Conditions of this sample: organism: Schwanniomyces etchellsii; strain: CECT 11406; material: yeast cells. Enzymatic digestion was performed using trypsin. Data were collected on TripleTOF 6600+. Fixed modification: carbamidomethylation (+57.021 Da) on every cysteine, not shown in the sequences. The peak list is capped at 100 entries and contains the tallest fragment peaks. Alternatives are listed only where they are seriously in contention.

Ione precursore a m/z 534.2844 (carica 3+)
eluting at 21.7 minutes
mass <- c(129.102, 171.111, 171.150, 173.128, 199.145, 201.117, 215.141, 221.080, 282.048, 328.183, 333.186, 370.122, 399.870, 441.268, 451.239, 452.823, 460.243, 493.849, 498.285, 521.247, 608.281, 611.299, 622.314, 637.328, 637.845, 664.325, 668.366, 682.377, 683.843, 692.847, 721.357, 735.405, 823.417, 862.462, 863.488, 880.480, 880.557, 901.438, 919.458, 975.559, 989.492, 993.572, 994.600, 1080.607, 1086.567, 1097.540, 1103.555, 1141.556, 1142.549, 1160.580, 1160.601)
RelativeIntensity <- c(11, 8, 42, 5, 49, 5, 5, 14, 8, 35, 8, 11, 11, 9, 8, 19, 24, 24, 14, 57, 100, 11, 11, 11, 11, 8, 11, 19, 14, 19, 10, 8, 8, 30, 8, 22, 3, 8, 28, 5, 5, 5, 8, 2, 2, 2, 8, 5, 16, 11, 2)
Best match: VVEIGPSPTLSGMASR
ID confidence: 99%
Modifications: none | Molecular formula: C68H117N19O23S | Explained intensity: 70% | Cleavages seen: 9 of 15 | Order not shown by the fragments: P6-S7, P8-T9, G12-M13, A14-R16
Fragment matches:
171.111: internal IG
171.150: a2
199.145: b2
328.183: b3
333.186: y3
441.268: b4
451.239: y9-H2O^2+
460.243: y9^2+
498.285: b5
521.247: y5
608.281: y6
637.328: y13^2+
682.377: b7
692.847: y14-H2O^2+
721.357: y7
862.462: b9-H2O
880.480: b9
919.458: y9
975.559: b10-H2O
989.492: y10-NH3
993.572: b10
1080.607: b11
1103.555: y11
1142.549: y12-H2O
1160.580: y12